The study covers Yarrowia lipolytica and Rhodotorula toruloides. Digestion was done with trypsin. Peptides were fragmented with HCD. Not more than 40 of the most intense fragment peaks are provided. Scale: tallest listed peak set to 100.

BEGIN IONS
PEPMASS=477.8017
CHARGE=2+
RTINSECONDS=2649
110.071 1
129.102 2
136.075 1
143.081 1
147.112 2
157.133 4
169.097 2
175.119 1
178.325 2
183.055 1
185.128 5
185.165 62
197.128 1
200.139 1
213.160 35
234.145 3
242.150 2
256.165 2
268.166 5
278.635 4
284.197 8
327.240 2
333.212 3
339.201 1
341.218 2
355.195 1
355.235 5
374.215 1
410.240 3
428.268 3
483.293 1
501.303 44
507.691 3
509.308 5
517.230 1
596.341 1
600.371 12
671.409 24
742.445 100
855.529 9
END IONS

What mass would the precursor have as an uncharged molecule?
953.589 Da = 2 × (m/z − 1.00728).

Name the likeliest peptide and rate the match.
{"VLAAVPAVSK": "99%"}

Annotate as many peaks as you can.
[(742.45, "y8"), (185.17, "a2"), (501.30, "y5"), (213.16, "b2"), (671.41, "y7"), (600.37, "y6"), (855.53, "y9"), (284.20, "b3"), (185.13, "LA internal"), (268.17, "AVP internal"), (355.24, "b4"), (157.13, "LA-CO internal"), (333.21, "y3"), (428.27, "y9++"), (234.15, "y2"), (256.17, "LAA internal"), (242.15, "y5-H2O++"), (327.24, "a4"), (147.11, "y1"), (129.10, "y1-H2O"), (169.10, "PA internal"), (483.29, "y5-H2O"), (355.20, "PAVS internal"), (197.13, "VP internal"), (143.08, "AA internal"), (339.20, "AAVP internal")]

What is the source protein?
BY PROTMAP: gi|342320658|gb|EGU12597.1| Ribosomal processing [Rhodotorula glutinis ATCC 204091] (FGENESH: predicted gene_1.172, A0A0K3CB04, Rhodotorula toruloides), residues 726 to 735; number of other genes with the same peptide: 2.

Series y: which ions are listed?
y1, y2, y3, y5, y6, y7, y8 and y9.